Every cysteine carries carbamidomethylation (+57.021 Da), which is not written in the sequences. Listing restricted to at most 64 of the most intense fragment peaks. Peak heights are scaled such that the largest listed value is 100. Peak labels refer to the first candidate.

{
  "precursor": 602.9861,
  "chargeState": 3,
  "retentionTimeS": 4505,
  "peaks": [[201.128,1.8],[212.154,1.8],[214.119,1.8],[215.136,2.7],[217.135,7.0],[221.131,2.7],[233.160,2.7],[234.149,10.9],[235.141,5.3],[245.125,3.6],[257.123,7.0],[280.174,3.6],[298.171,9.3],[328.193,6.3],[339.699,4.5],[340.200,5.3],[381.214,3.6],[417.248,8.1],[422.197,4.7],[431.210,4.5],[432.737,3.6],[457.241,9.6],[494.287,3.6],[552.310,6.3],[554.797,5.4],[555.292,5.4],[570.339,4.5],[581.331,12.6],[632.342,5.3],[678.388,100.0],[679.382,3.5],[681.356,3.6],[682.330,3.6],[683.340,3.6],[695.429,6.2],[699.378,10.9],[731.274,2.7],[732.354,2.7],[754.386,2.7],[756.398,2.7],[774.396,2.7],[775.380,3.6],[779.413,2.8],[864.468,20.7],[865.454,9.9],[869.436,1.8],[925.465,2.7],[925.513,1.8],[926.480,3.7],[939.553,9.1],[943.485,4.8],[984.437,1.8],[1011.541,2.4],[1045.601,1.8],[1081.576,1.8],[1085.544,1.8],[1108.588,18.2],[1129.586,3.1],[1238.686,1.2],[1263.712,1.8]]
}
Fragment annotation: internal NV (214.119), y2 (234.149), b3 (257.123), y6 2+ (339.699), y3 (381.214), internal PFW (431.210), y7 2+ (432.737), b5 (457.241), b6-H2O (552.310), y9 2+ (554.797), b6 (570.339), y5 (581.331), y6 (678.388), b7-H2O (681.356), b7-NH3 (682.330), b7 (699.378), b8-NH3 (779.413), y7 (864.468), b9-H2O (925.465), b9-NH3 (926.480), b9 (943.485), y8 (1011.541), y9 (1108.588), b10 (1129.586)
Possible peptides:
1) AANVTIEPFWPSLFSK, probability 0.99
Chemical formula: C87H127N19O23 | Calculated mass: 1805.9352 Da | Precursor error: +0.7 ppm | Share of listed intensity explained: 64% | Bond coverage: 10 of 15 | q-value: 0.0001 | Precursor neutral mass: 1805.936 Da

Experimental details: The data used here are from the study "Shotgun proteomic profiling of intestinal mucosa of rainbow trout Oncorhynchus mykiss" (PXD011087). Sample: Oncorhynchus mykiss. The sample: material: posterior intestinal mucosa; treatment: mock exposure (sterile tryptic soya broth); time: 3 days post exposure; extract: FASP tryptic digest. enzyme=trypsin. Instrument of acquisition: TripleTOF 5600.